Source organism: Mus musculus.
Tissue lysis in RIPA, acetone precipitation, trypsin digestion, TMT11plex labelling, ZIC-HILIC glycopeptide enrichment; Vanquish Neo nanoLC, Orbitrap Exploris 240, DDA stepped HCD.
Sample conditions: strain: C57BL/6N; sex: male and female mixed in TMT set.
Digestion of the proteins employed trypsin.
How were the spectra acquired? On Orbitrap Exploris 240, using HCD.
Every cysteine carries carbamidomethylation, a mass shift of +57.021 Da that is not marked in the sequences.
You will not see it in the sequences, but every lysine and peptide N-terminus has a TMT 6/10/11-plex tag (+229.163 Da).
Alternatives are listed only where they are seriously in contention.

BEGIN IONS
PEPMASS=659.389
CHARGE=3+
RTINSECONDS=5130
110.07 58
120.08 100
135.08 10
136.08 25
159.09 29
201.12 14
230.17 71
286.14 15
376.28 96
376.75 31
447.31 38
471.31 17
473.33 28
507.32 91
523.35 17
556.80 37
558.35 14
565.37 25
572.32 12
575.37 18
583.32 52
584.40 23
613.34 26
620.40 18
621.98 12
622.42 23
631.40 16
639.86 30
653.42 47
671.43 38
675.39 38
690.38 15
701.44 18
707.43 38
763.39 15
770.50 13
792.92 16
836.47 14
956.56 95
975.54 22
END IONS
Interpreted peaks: 230.17 whole tag, 286.14 VAD internal, 376.28 y1, 471.31 b3, 507.32 y2, 584.40 b4, 620.40 y3, 653.42 b5-H2O, 671.43 b5, 707.43 y4, 770.50 b6, 836.47 y5, 956.56 b8
Putative IDs:
* AIGLSVADLAESIMK	0.99
PTMs: only the fixed ones
Theoretical neutral mass: 1975.1429 Da
Bonds covered: 10 of 14
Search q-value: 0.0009
Protein's organism: Mus musculus
Termini: one end was not made by the enzyme